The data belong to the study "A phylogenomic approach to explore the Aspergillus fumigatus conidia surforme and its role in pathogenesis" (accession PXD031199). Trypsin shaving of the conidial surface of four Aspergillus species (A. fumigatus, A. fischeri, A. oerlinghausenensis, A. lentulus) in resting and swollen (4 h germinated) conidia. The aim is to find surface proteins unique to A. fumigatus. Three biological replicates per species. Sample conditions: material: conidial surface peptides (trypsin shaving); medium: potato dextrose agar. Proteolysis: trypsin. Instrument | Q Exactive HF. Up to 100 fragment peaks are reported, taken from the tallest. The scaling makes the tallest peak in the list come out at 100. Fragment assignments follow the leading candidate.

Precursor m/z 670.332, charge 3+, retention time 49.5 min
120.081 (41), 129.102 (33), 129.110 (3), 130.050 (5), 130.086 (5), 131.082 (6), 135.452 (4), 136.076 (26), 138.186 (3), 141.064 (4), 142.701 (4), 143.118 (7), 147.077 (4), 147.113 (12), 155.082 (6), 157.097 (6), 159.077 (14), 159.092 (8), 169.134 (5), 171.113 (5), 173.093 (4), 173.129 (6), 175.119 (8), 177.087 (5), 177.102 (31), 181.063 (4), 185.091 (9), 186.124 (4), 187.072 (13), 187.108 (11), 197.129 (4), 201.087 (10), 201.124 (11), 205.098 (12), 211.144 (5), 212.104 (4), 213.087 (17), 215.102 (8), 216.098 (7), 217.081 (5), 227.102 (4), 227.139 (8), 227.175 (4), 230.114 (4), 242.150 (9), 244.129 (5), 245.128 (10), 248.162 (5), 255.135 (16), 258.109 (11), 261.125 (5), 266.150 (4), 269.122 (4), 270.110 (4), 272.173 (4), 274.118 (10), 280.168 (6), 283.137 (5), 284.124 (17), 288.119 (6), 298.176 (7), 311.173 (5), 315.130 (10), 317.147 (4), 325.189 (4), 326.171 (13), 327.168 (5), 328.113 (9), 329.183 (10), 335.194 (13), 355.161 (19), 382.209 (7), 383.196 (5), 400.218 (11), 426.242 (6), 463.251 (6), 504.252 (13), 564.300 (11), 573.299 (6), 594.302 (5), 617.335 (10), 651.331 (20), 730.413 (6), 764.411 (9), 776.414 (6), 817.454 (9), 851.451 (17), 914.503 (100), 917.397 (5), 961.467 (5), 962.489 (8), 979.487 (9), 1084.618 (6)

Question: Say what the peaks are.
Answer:
| m/z | ion |
|---|---|
| 147.11 | y1 +K |
| 248.16 | y2 +T |
| 335.19 | y3 +S |
| 463.25 | y4 +Q |
| 564.30 | y5 +T |
| 651.33 | y6 +S |
| 326.17 | y6^2 |
| 764.41 | y7 +L |
| 851.45 | y8 +S |
| 205.10 | b2 +GF |
| 917.40 | b10 |
| 129.10 | y1-H2O |
| 130.09 | y1-NH3 |
| 159.09 | y3-H2O^2 |
| 962.49 | y9-NH3 |
| 274.12 | b3-H2O |
| 177.10 | a2 |
| 258.11 | int DAA |
| 270.11 | int SAE-H2O |
| 284.12 | int APD |
| 288.12 | int SAE |
| 311.17 | int IQS-H2O |
| 317.15 | int STQ |
| 329.18 | int IQS |
| 355.16 | int APDA |
| 400.22 | int AIQS |
| 120.08 | imm F |

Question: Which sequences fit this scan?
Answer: GFSAEAPDAAIQSLSTQSTK - confident, 99%

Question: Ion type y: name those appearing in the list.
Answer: y1, y2, y3, y4, y5, y6, y7 and y8.